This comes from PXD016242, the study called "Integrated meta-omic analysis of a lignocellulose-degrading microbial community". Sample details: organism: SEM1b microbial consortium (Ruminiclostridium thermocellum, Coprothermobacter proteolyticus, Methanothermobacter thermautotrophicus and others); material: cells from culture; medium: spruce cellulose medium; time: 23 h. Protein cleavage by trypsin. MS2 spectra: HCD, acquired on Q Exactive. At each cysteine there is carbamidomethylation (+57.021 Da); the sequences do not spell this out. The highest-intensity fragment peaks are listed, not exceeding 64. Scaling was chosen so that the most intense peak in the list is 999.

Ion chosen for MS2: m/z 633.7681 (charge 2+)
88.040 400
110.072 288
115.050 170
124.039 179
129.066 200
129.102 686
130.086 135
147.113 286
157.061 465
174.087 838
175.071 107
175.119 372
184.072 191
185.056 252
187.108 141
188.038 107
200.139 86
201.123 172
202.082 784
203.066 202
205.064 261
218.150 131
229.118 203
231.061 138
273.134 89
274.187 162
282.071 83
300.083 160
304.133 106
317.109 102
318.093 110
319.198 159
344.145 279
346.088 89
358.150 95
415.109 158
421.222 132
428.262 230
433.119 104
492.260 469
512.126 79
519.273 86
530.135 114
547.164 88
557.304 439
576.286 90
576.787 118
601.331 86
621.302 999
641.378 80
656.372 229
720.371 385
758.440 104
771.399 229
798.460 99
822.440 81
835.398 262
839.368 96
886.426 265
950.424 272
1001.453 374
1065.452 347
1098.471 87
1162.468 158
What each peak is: {"175.12": "y1", "274.19": "y2", "421.22": "y3", "492.26": "y4", "621.30": "y5", "720.37": "y6", "835.40": "y7", "950.42": "y8", "1065.45": "y9", "202.08": "b2", "317.11": "b3", "547.16": "b5", "428.26": "y4-CH4SO", "557.30": "y5-CH4SO", "656.37": "y6-CH4SO", "771.40": "y7-CH4SO", "886.43": "y8-CH4SO", "1001.45": "y9-CH4SO", "184.07": "b2-H2O", "185.06": "b2-NH3", "300.08": "b3-NH3", "415.11": "b4-NH3", "530.14": "b5-NH3", "174.09": "a2", "175.07": "int. SD-CO", "201.12": "int. VE-CO", "203.07": "int. SD", "229.12": "int. VE", "231.06": "int. DD", "318.09": "int. SDD", "344.15": "int. DVE", "346.09": "int. DDD", "433.12": "int. SDDD", "88.04": "immonium D"}
Peptide call: NSDDDVEAM(ox)VR
Chance of being right: 99%
Precursor mass error: +1.8 ppm | Bonds covered: 9 of 10 | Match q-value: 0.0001 | Protein: Aminotransferase (Cthe_0363, A3DCC2) | Observed mass: 1265.522 Da